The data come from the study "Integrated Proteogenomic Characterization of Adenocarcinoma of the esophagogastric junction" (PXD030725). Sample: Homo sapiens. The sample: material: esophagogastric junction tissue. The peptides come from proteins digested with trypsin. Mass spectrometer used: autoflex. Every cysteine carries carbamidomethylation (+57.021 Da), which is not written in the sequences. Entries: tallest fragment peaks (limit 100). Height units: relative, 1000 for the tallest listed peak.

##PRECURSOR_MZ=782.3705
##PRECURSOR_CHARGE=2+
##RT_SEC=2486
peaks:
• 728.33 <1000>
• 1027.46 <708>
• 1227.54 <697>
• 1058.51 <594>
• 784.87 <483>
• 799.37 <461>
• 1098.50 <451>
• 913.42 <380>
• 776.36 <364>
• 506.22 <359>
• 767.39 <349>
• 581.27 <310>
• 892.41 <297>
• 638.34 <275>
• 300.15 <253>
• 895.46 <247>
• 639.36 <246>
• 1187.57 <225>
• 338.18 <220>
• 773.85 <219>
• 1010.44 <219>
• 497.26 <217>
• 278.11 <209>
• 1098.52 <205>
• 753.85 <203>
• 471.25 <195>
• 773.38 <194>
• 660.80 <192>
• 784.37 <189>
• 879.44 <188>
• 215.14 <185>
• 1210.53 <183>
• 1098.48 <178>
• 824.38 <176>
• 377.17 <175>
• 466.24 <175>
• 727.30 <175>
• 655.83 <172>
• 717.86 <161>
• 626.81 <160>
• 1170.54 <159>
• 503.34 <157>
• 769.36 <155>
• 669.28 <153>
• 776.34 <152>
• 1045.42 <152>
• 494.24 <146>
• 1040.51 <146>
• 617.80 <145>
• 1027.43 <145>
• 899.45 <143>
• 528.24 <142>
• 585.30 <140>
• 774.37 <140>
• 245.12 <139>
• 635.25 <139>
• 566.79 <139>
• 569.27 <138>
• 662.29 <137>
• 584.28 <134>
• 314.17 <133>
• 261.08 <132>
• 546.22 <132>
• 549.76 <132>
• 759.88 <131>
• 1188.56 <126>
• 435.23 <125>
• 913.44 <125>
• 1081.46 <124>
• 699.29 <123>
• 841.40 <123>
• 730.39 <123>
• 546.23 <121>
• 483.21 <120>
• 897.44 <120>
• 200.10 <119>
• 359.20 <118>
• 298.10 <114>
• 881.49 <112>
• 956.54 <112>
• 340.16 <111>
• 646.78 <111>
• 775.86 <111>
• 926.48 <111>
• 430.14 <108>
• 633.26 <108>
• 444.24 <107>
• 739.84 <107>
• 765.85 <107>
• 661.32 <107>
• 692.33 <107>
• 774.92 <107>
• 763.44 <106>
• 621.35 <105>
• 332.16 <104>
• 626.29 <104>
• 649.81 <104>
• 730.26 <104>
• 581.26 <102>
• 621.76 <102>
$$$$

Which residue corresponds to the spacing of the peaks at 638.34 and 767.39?
The interval measures 129.05 and matches glutamate (E), residue mass 129.04.

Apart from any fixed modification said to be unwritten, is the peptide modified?
Negative.

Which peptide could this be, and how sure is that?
{"YNVEYQEYLQSK": "99%"}

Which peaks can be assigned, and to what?
m/z 638.34: y5
m/z 767.39: y6
m/z 895.46: y7
m/z 1058.51: y8
m/z 1187.57: y9
m/z 278.11: b2
m/z 377.17: b3
m/z 506.22: b4
m/z 669.28: b5
m/z 1040.51: y8-H2O
m/z 1170.54: y9-NH3
m/z 692.33: y11-NH3++
m/z 773.85: parent-NH3++

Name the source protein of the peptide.
AMSH-like protease (STAMBPL1, Q96FJ0), residues 129 to 140.

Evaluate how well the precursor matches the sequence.
From the calculated m/z, 782.3699, an error of +0.7 ppm follows.

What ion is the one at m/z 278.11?
Peak at m/z 278.11, assigned b2: the first 2 residues (YN), charge 1+.